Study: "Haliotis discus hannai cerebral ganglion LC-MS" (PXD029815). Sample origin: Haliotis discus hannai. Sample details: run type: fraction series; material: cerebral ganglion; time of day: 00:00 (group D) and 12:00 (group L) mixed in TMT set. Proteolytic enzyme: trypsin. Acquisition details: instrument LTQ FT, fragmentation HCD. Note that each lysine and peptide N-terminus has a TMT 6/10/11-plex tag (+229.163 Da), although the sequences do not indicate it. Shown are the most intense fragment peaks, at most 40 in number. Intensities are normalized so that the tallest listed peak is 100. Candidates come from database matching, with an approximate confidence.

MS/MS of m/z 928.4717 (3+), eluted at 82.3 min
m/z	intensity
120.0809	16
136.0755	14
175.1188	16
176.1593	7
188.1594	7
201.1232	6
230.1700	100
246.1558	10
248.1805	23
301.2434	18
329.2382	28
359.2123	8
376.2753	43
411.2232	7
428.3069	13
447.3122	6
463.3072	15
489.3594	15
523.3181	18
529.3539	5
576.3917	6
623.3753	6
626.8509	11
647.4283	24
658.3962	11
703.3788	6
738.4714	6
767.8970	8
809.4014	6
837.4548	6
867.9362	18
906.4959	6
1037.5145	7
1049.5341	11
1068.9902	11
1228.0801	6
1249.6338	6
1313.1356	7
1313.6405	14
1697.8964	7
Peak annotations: 376.2753 [y1]; 463.3072 [y2]; 576.3917 [y3]; 647.4283 [y4]; 703.3788 [y11²⁺]; 1228.0801 [y20²⁺]; 329.2382 [b1]; 428.3069 [b2]; 529.3539 [b3]; 658.3962 [b4]; 1049.5341 [b7]; 1068.9902 [b17²⁺]; 301.2434 [a1]; 201.1232 [int. VT]; 120.0809 [imm. F]; 230.1700 [cleaved tag]
Candidates, best first:
1. VVTEFEDAEERAESAEN[Deamidated]ALSK (prob. 0.95)
Modifications: deamidation on N17
Chemical formula: C113[13C]8H193N27[15N]2O45
Calculated mass: 2782.3914 Da
Matched intensity: 57%
Backbone bonds with an ion: 10 of 20
Protein: Myosin heavy chain (D2DS60)
Residues: 14-34
Observed mass: 2782.393 Da
Order taken from the database: F5-D7, A8-E10, R11-N17